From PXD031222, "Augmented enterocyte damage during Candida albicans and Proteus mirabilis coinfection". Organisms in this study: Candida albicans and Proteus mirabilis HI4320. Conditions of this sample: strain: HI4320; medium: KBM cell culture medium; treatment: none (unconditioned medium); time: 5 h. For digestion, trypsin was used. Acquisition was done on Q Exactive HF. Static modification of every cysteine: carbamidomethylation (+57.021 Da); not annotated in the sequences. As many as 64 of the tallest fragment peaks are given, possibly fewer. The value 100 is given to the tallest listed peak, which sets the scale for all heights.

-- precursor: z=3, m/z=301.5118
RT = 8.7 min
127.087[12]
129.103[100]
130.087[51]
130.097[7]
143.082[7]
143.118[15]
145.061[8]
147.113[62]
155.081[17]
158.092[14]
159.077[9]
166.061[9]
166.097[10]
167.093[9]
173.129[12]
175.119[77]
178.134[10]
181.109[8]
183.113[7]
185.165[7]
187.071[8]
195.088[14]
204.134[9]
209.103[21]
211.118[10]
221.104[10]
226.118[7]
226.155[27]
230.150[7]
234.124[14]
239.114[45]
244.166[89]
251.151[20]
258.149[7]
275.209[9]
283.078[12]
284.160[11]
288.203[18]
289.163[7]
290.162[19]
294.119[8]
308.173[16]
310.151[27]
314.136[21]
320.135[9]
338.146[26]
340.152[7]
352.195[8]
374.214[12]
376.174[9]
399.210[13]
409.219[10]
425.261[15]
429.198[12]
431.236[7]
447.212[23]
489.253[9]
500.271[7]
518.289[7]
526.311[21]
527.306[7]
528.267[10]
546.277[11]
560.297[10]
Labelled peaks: y(1) +K 147.113; y(2) +P 244.166; b(2) +LH 251.151; b(3) +T 352.195; b(4) +H 489.253; b(5) +A 560.297; y(1)-H2O 129.103; y(1)-NH3 130.087; y(2)-H2O 226.155; int HAV 308.173; int THA 310.151; int HTH 376.174; int THAV 409.219; int HTHA 447.212
Rank 1: LHTHAVPK
P(correct): 0.99
Mods: none
Theoretical neutral mass: 901.5134 Da
Precursor error: +0.2 ppm
Bond coverage: 6 of 7
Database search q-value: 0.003
Protein match: Glutathione reductase (gor, B4EZ75)
Residues: 225-232
Neutral mass: 901.514 Da
Residues the ladder does not order: L1-H2